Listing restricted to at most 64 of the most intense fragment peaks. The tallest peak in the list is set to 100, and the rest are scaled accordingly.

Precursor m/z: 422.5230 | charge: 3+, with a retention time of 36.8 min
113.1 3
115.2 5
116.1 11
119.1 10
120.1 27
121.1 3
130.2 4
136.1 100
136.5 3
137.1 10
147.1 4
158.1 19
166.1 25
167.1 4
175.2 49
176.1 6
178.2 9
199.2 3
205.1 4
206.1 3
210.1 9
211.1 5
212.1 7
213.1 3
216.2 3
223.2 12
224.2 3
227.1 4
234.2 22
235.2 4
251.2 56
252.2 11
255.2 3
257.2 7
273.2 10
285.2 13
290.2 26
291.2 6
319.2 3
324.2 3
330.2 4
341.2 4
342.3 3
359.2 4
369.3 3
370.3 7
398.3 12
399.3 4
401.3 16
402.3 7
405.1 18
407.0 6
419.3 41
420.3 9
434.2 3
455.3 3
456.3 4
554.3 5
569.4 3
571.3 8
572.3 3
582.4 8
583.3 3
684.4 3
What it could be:
1) IHFGNDYEDR - 99%
Mods: none; Intensity explained: 61%; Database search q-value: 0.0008; Termini: one end was not made by the enzyme; Order taken from the database: I1-H2
Peak annotations: y1+ = 175.2, y2+ = 290.2, y3+ = 419.3, y3++ = 210.1, y4+ = 582.4, b2+ = 251.2, b3+ = 398.3, b4+ = 455.3, b5+ = 569.4, b5++ = 285.2, b6+ = 684.4, y1-NH3+ = 158.1, y2-NH3+ = 273.2, y3-H2O+ = 401.3, a2+ = 223.2, F immonium = 120.1, Y immonium = 136.1, b3+ 13C = 399.3, y3+ 13C = 420.3, y4+ 13C = 583.3

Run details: Cleavage enzyme: trypsin. Spectra were acquired by HCD fragmentation. Fragment tolerance: 0.5 m/z.